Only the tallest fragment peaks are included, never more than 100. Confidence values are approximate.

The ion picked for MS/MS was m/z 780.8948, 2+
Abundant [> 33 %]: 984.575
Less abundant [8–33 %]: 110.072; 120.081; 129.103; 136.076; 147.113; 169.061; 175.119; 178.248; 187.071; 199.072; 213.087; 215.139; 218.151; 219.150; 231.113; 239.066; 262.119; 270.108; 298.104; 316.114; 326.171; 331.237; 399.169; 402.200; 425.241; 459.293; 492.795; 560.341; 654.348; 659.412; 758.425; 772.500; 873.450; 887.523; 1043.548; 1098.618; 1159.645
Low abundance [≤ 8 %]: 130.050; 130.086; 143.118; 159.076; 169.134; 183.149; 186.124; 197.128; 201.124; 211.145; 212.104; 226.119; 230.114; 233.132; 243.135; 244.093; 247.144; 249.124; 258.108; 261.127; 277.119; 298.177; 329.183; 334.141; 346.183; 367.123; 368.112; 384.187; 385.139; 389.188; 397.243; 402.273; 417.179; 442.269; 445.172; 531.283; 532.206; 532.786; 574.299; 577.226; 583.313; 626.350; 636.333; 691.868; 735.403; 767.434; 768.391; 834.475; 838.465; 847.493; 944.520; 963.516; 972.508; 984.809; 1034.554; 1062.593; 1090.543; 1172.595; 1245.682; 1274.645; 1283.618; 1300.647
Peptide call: EGEFNPDIVTGALAK
Match confidence: fairly high, 90%
Modifications: none; Chemical formula: C69H109N17O24; Calculated mass: 1559.7831 Da; Intensity explained: 53%; Backbone bonds with an ion: 13 of 14; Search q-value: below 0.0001
Ion assignments:
y(1) 147.113
y(2) 218.151
y(3) 331.237
y(4) 402.273
y(5) 459.293
y(6) 560.341
y(7) 659.412
y(8) 772.500
y(9) 887.523
y(10) 984.575
y(10)^2 492.795
y(11) 1098.618
y(12) 1245.682
b(2) 187.071
b(3) 316.114
b(5) 577.226
y(1)-H2O 129.103
y(1)-NH3 130.086
y(2)-NH3 201.124
y(5)-NH3 442.269
b(2)-H2O 169.061
b(3)-H2O 298.104
b(4)-H2O 445.172
a(2) 159.076
internal NP 212.104
internal PD 213.087
internal TGA 230.114
internal EF-CO 249.124
internal FN 262.119
internal EF 277.119
internal PDI 326.171
internal VTGA 329.183
internal GEF 334.141
internal PDIV 425.241
internal PDIVTG 583.313
immonium F 120.081

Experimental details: Species of origin: Moorella thermoacetica ATCC 39073. Conditions of this sample: strain: ATCC 39073. The sample was digested using trypsin. The mass spectrometer used was Orbitrap Fusion Lumos, with HCD as the fragmentation method.